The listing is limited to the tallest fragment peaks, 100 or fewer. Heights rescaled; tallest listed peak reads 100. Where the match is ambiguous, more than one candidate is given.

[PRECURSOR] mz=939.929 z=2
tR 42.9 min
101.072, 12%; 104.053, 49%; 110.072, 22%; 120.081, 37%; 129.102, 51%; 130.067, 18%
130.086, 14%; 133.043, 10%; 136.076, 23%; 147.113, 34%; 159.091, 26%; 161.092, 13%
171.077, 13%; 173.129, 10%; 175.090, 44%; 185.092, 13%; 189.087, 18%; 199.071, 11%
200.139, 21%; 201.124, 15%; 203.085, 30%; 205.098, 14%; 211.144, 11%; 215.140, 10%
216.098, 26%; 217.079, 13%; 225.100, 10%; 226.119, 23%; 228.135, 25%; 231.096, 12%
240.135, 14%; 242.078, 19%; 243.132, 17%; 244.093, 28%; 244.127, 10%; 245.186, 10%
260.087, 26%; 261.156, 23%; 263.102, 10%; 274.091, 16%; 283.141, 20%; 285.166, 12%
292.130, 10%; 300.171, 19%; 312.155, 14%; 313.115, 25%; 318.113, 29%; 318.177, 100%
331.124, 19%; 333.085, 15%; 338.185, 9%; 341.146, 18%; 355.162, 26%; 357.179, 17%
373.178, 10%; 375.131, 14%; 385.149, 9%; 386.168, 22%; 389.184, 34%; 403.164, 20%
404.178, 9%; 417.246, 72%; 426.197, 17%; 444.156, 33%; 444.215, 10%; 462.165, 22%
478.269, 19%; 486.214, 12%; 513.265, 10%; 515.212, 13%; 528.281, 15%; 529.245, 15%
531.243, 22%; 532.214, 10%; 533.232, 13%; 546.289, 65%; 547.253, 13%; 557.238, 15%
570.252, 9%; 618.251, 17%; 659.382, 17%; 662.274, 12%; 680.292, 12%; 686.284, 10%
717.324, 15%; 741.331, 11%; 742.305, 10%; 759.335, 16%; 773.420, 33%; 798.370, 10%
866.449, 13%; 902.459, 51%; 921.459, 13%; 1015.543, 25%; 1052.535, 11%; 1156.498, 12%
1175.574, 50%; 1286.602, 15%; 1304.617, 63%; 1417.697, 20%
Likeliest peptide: MADGSIEC(cam)IENIEVGNK (confident)
Modifications: carbamidomethylation on C8
Monoisotopic mass: 1877.8499 Da
Cleavages seen: 14 of 16
Neutral mass: 1877.843 Da
Cleavage: one end was not made by the enzyme
Stretches of unproven order: M1-A2, N11-I12
Explained peaks: y1 (147.113), y2 (261.156), y3 (318.177), y4 (417.246), y5 (546.289), y7 (773.420), y8 (902.459), y9 (1015.543), y10 (1175.574), y11 (1304.617), y12 (1417.697), b2 (203.085), b3 (318.113), b4 (375.131), b5 (462.165), y1-H2O (129.102), y1-NH3 (130.086), y2-NH3 (244.127), y5-H2O (528.281), y11-H2O (1286.602), b5-H2O (444.156), b6-H2O (557.238), b7-H2O (686.284), a2 (175.090), SI-CO internal (173.129), NI-CO internal (200.139), SI internal (201.124), IE-CO internal (215.140), EN-CO internal (216.098), NI internal (228.135), DGS-H2O internal (242.078), IE internal (243.132), EN internal (244.093), DGS internal (260.087), ADGS internal (331.124), IEN internal (357.179), IEC(cam) internal (403.164), immonium M (104.053), immonium C(cam) (133.043)

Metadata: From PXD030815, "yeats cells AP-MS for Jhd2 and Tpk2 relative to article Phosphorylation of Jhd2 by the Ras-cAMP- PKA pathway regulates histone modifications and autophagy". Sample: Saccharomyces cerevisiae. Protease: trypsin. Fragment spectra were generated by HCD and measured on Q Exactive HF.